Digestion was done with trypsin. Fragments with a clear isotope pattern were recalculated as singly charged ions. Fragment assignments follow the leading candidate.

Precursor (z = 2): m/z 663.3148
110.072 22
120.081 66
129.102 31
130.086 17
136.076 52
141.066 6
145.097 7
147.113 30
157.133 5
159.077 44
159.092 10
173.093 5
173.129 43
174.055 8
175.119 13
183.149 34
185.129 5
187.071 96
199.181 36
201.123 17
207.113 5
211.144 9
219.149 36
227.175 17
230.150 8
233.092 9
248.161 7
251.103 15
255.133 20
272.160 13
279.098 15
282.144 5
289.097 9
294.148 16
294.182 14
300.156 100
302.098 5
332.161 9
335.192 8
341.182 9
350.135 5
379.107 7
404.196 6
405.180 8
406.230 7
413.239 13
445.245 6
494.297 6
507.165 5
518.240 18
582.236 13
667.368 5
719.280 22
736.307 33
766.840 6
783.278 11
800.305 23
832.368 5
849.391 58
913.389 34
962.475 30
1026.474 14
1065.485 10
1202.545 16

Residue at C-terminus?
Lysine (K)

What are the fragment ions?
y1 147.113 | y2 294.148 | y4 582.236 | y5 800.305 | y6 913.389 | y7 1026.474 | b2 187.071 | b3 300.156 | b4 413.239 | y1-H2O 129.102 | y1-NH3 130.086 | y2-CH4SO 230.150 | y3-H2O 404.196 | y3-NH3 405.180 | y4-CH4SO 518.240 | y5-CH4SO 736.307 | y5-NH3 783.278 | y6-CH4SO 849.391 | y7-CH4SO 962.475 | b3-H2O 282.144 | a2 159.077 | a3 272.160 | LLW[Dioxidation] internal 445.245 | W[Dioxidation]C[Carbamidomethyl]Q internal 507.165 | immonium W 159.092

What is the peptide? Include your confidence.
DALLLW[Dioxidation]C[Carbamidomethyl]QM[Oxidation]K - fairly confident

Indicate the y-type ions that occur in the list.
y1, y2, y4, y5, y6 and y7.

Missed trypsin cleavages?
No.

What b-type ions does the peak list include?
b2, b3 and b4.

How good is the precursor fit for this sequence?
That is an error of -0.4 ppm, since the calculated m/z is 663.3150.